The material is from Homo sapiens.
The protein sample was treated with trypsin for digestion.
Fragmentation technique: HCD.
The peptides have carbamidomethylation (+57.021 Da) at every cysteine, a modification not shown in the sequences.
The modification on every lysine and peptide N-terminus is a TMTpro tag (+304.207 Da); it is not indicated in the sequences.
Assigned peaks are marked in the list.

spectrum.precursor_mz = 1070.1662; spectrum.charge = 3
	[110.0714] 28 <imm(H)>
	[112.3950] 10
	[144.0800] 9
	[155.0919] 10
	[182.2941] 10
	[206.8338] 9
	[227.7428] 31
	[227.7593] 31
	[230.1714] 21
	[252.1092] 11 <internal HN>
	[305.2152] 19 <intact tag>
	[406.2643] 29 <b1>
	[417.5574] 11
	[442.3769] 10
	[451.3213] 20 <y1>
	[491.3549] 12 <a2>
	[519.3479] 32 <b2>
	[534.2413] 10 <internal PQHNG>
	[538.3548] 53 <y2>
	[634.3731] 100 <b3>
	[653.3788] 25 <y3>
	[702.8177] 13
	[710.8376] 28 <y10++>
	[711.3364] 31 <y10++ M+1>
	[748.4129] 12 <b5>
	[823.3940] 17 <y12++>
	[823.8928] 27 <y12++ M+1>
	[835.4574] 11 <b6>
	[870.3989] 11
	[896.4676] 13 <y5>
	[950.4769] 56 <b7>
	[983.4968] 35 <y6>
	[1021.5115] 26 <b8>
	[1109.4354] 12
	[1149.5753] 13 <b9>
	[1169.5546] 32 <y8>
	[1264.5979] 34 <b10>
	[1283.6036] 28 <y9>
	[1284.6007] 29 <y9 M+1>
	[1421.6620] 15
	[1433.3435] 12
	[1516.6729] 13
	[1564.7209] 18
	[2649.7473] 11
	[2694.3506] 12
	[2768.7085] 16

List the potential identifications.
TLN[+0.9840]GGSDAQDGNQPQHNGESNEDSK - very high, 99%

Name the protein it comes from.
PC4 and SFRS1-interacting protein (PSIP1, O75475), residues 477 to 501.

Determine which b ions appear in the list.
b1, b2, b3, b5, b6, b7, b8, b9 and b10.

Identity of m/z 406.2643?
The ion b1 gives the peak at m/z 406.2643; it corresponds to the first residue (T), charge 1+.